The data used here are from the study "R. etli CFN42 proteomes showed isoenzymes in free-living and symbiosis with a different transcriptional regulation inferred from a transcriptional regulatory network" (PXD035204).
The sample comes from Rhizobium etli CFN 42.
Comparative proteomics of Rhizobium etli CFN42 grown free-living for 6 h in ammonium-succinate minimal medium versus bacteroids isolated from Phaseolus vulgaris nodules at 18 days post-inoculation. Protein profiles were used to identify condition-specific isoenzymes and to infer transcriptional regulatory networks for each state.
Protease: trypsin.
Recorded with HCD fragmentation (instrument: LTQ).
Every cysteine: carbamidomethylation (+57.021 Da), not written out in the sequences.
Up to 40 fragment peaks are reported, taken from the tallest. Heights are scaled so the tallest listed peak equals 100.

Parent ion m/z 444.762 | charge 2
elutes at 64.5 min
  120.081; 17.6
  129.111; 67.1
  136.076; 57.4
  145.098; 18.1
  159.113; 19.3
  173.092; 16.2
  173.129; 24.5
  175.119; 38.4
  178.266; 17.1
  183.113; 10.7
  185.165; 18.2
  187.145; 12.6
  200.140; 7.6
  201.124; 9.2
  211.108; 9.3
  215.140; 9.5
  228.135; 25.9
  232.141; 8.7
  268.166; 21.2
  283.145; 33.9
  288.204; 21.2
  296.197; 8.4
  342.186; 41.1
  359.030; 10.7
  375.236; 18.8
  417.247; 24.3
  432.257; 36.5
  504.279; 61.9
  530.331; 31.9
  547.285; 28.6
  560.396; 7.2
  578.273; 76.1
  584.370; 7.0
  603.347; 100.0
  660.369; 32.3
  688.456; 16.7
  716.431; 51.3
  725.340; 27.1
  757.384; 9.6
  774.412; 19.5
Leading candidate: ATIVESIR
Conf.: very high, 99%
Alternative assignments: none
Formula: C38H69N11O13
Explained intensity: 32%
Bond coverage: 6 of 7
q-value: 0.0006
Source protein: Small ribosomal subunit protein bS1 (RHE_CH00891, Q2KBT4)
Protein positions: 73-80
Taxon: Rhizobium etli
Observed mass: 887.509 Da
Peaks accounted for:
  120.081; 17.6 "?"
  129.111; 67.1 "?"
  136.076; 57.4 "?"
  145.098; 18.1 "a2"
  159.113; 19.3 "?"
  173.092; 16.2 "b2"
  173.129; 24.5 "?"
  175.119; 38.4 "y1"
  178.266; 17.1 "?"
  183.113; 10.7 "?"
  185.165; 18.2 "?"
  187.145; 12.6 "?"
  200.140; 7.6 "?"
  201.124; 9.2 "?"
  211.108; 9.3 "?"
  215.140; 9.5 "?"
  228.135; 25.9 "?"
  232.141; 8.7 "?"
  268.166; 21.2 "b3-H2O"
  283.145; 33.9 "?"
  288.204; 21.2 "y2"
  296.197; 8.4 "?"
  342.186; 41.1 "?"
  359.030; 10.7 "?"
  375.236; 18.8 "y3"
  417.247; 24.3 "?"
  432.257; 36.5 "?"
  504.279; 61.9 "y4"
  530.331; 31.9 "?"
  547.285; 28.6 "?"
  560.396; 7.2 "?"
  578.273; 76.1 "?"
  584.370; 7.0 "?"
  603.347; 100.0 "y5"
  660.369; 32.3 "?"
  688.456; 16.7 "?"
  716.431; 51.3 "y6"
  725.340; 27.1 "?"
  757.384; 9.6 "?"
  774.412; 19.5 "?"